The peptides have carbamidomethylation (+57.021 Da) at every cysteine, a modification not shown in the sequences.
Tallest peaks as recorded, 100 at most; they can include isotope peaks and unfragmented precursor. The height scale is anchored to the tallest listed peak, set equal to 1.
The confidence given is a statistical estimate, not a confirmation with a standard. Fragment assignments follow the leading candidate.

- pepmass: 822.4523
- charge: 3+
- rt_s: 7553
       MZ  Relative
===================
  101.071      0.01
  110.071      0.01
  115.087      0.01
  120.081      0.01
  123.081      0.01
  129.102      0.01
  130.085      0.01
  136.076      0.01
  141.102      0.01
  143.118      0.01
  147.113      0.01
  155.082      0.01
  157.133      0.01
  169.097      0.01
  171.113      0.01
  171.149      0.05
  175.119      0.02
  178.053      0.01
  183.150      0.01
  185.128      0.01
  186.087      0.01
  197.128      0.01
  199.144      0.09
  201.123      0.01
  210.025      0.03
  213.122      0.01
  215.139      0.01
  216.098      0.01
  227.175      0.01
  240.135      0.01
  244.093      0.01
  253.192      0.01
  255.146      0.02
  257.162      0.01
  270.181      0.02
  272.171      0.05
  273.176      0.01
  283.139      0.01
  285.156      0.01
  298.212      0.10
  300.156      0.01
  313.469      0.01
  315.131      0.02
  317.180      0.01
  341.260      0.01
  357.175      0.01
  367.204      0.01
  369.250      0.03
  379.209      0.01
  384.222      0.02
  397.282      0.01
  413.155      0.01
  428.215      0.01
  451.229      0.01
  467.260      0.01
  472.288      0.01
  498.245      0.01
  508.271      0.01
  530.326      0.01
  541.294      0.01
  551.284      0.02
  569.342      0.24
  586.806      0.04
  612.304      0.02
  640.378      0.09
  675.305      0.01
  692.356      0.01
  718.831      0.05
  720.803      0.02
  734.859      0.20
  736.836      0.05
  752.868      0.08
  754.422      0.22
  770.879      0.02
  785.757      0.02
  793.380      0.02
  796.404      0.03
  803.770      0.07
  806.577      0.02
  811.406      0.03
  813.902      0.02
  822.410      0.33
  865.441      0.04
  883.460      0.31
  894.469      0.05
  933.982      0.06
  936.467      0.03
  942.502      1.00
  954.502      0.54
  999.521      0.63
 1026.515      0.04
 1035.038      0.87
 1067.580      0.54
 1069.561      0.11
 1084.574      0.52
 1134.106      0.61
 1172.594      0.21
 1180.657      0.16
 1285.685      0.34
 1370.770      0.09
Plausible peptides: no peptide assigned
Neutral mass: 2464.335 Da

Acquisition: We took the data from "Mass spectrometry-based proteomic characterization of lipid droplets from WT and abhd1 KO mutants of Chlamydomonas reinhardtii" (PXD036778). The sample was sourced from Chlamydomonas reinhardtii. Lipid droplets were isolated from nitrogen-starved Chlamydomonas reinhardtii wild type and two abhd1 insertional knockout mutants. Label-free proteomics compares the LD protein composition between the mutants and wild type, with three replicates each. Protease: trypsin. Measured on Q Exactive HF.